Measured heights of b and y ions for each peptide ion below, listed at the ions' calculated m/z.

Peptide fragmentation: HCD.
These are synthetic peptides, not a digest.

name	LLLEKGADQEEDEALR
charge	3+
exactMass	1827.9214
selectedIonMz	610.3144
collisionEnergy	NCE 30
1) 1232.5389;22 y11
2) 1104.4803;8 y9
3) 989.4534;11 y8
4) 861.3948;23 y7
5) 858.4260;33 y15 2+
6) 801.8839;100 y14 2+
7) 745.3419;22 y13 2+
8) 732.3522;37 y6
9) 680.8206;37 y12 2+
10) 603.3097;38 y5
11) 488.2827;20 y4
12) 359.2401;14 y3
13) 288.2030;10 y2
14) 227.1754;56 b2
15) 175.1190;29 y1

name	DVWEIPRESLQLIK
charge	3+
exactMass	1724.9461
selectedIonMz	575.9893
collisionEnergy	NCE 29
1) 1196.7361;1 y10
2) 1083.6521;2 y9
3) 756.4327;100 y12 2+
4) 663.3930;37 y11 2+
5) 598.8717;18 y10 2+
6) 542.3297;11 y9 2+
7) 530.2245;2 b4
8) 501.3395;1 y4
9) 401.1819;2 b3
10) 373.2809;2 y3
11) 260.1969;5 y2
12) 215.1026;9 b2
13) 147.1128;7 y1

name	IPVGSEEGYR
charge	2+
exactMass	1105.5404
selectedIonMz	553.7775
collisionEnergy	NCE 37
1) 993.4636;16 y9
2) 896.4108;49 y8
3) 797.3424;100 y7
4) 769.3727;1 b8
5) 740.3210;9 y6
6) 653.2889;5 y5
7) 524.2463;12 y4
8) 497.2354;18 y9 2+
9) 454.2660;1 b5
10) 448.7090;1 y8 2+
11) 395.2037;15 y3
12) 370.6641;1 y6 2+
13) 367.2340;1 b4
14) 338.1823;1 y2
15) 310.2125;1 b3
16) 211.1441;17 b2
17) 175.1190;9 y1

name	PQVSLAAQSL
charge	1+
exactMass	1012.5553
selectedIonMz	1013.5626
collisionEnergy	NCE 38
1) 667.3774;1 b7
2) 596.3402;3 b6
3) 525.3031;4 b5
4) 412.2191;17 b4
5) 347.1925;1 y3
6) 325.1870;34 b3
7) 226.1186;100 b2
8) 219.1339;1 y2
9) 132.1019;1 y1

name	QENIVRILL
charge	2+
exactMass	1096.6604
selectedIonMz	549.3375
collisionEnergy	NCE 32
1) 969.6091;17 y8
2) 966.5731;2 b8
3) 853.4890;7 b7
4) 840.5665;86 y7
5) 740.4050;7 b6
6) 726.5236;28 y6
7) 613.4396;100 y5
8) 514.3712;39 y4
9) 485.2354;2 b4
10) 483.7902;16 b8 2+
11) 427.2481;5 b7 2+
12) 372.1514;8 b3
13) 370.7061;9 b6 2+
14) 258.1085;16 b2
15) 245.1860;13 y2
16) 132.1019;15 y1

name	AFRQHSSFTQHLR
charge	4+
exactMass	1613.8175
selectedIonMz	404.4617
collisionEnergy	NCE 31
1) 801.4366;18 y6
2) 654.3682;60 y5
3) 640.3314;22 b5
4) 553.3205;37 y4
5) 531.7594;10 b9 2+
6) 503.2725;13 b4
7) 488.2540;6 y8 2+
8) 481.2356;11 b8 2+
9) 444.7379;9 y7 2+
10) 425.2619;100 y3
11) 407.7014;19 b7 2+
12) 401.2219;14 y6 2+
13) 375.2139;23 b3
14) 364.1854;26 b6 2+
15) 327.6877;20 y5 2+
16) 320.6693;19 b5 2+
17) 288.2030;89 y2
18) 213.1346;29 y3 2+
19) 175.1190;88 y1

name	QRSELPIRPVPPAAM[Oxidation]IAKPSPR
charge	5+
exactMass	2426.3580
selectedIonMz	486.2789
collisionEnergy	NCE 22
1) 756.9359;1 b14 2+
2) 721.4174;4 b13 2+
3) 643.0485;1 y18 3+
4) 637.3724;2 b11 2+
5) 626.3475;5 y12 2+
6) 615.3452;4 b17 3+
7) 614.3256;8 b5
8) 605.3538;57 y17 3+
9) 591.6662;11 b16 3+
10) 588.8460;100 b10 2+
11) 584.3515;4 y5
12) 577.8212;76 y11 2+
13) 573.0029;4 y16 3+
14) 529.2948;18 y10 2+
15) 501.2416;22 b4
16) 493.7762;10 y9 2+
17) 490.7854;1 b8 2+
18) 483.2745;4 y14 3+
19) 458.2577;4 y8 2+
20) 457.6016;1 b12 3+
21) 456.2565;3 y4
22) 425.2507;3 b11 3+
23) 417.9008;16 y12 3+
24) 392.8998;5 b10 3+
25) 385.5499;3 y11 3+
26) 384.7400;1 y7 2+
27) 359.8770;1 b9 3+
28) 329.5199;2 y9 3+
29) 328.1979;1 y6 2+
30) 327.5261;1 b8 3+
31) 307.6665;7 b5 2+
32) 251.1244;2 b4 2+
33) 175.1190;1 y1